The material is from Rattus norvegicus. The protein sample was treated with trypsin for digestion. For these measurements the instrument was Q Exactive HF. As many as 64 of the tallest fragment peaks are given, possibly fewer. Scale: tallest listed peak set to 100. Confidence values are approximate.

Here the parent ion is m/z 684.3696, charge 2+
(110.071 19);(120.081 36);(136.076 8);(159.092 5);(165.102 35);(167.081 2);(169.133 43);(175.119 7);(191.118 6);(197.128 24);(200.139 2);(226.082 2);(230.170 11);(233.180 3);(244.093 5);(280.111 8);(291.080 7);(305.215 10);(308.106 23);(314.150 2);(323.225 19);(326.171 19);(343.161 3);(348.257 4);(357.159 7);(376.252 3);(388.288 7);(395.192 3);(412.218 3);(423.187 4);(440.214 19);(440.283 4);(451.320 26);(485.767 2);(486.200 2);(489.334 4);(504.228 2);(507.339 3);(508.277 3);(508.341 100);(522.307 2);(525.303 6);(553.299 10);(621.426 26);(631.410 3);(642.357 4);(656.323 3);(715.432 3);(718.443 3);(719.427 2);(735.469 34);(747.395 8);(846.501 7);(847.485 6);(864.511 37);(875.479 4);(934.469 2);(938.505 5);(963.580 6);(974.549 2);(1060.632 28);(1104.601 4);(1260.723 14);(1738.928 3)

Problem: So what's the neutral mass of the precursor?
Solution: Taking the proton mass 1.00728 off the m/z and then multiplying by 2 gives 1366.725 Da.

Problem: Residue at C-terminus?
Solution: The residue is lysine (K).

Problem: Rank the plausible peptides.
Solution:
* FC(cam)PVENIGK(tmtpro) (0.99)

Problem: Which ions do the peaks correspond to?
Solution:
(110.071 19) [?];(120.081 36) [imm(F)];(136.076 8) [?];(159.092 5) [?];(165.102 35) [?];(167.081 2) [?];(169.133 43) [internal-PV-CO];(175.119 7) [?];(191.118 6) [?];(197.128 24) [internal-PV];(200.139 2) [?];(226.082 2) [internal-EN-H2O];(230.170 11) [?];(233.180 3) [?];(244.093 5) [internal-EN];(280.111 8) [a2];(291.080 7) [?];(305.215 10) [cleaved tag];(308.106 23) [b2];(314.150 2) [?];(323.225 19) [?];(326.171 19) [internal-PVE];(343.161 3) [internal-VEN];(348.257 4) [?];(357.159 7) [internal-C(cam)PV];(376.252 3) [?];(388.288 7) [?];(395.192 3) [?];(412.218 3) [?];(423.187 4) [?];(440.214 19) [internal-PVEN];(440.283 4) [?];(451.320 26) [y1];(485.767 2) [?];(486.200 2) [internal-C(cam)PVE];(489.334 4) [?];(504.228 2) [b4];(507.339 3) [?];(508.277 3) [?];(508.341 100) [y2];(522.307 2) [y7-NH3 2+];(525.303 6) [?];(553.299 10) [internal-PVENI];(621.426 26) [y3];(631.410 3) [?];(642.357 4) [?];(656.323 3) [?];(715.432 3) [?];(718.443 3) [y4-NH3];(719.427 2) [?];(735.469 34) [y4];(747.395 8) [?];(846.501 7) [y5-H2O];(847.485 6) [y5-NH3];(864.511 37) [y5];(875.479 4) [?];(934.469 2) [?];(938.505 5) [?];(963.580 6) [y6];(974.549 2) [?];(1060.632 28) [y7];(1104.601 4) [?];(1260.723 14) [?];(1738.928 3) [?]

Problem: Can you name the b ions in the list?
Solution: b2 and b4.

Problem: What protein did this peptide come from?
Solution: Mitochondrial-processing peptidase subunit alpha (Pmpca, P20069), residues 223 to 231.